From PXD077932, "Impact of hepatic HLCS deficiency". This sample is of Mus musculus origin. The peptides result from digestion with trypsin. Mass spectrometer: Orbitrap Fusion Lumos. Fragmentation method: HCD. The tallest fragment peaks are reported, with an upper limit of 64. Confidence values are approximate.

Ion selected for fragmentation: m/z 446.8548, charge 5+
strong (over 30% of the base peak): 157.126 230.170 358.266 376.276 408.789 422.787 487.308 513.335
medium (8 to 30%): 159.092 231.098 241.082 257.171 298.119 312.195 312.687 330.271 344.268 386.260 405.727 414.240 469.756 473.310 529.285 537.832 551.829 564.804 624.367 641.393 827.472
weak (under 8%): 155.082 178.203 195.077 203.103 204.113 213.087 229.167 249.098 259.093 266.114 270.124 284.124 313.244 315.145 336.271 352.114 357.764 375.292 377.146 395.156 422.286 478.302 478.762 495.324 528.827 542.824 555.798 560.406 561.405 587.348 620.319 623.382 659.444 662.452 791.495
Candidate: [TMT6plex]-KK[TMT6plex]EEEATEWQHK[TMT6plex] (high); or K[TMT6plex]K[TMT6plex]EEEATEWQHK[TMT6plex] (very low)
The peaks do not settle the modification site.
Modified residues: a TMT 6/10/11-plex tag on the N-terminus, a TMT 6/10/11-plex tag on K2 and a TMT 6/10/11-plex tag on K12
Precursor mass error: +0.6 ppm
Matched intensity: 72%
Bonds covered: 10 of 11
Source protein: Radixin (Rdx, P26043)
Species: Mus musculus
Residues whose order the peaks leave open: K2-E3
Fragment ions (best match): 159.092 -> W immonium | 203.103 -> int(TE-CO) | 213.087 -> int(TE-H2O) | 230.170 -> whole tag | 231.098 -> int(TE) | 241.082 -> int(EE-H2O) | 257.171 -> y2++ | 259.093 -> int(EE) | 312.687 -> y3-NH3++ | 315.145 -> int(WQ) | 330.271 -> a1 | 358.266 -> b1 | 376.276 -> y1 | 405.727 -> y4-NH3++ | 414.240 -> y4++ | 422.787 -> b3++ | 469.756 -> y5-H2O++ | 478.302 -> b4-H2O++ | 478.762 -> y5++ | 487.308 -> b4++ | 495.324 -> y2-H2O | 513.335 -> y2 | 529.285 -> y6++ | 542.824 -> b5-H2O++ | 551.829 -> b5++ | 555.798 -> y7-H2O++ | 564.804 -> y7++ | 587.348 -> b6++ | 620.319 -> y8-H2O++ | 623.382 -> y3-H2O | 624.367 -> y3-NH3 | 641.393 -> y3 | 827.472 -> y4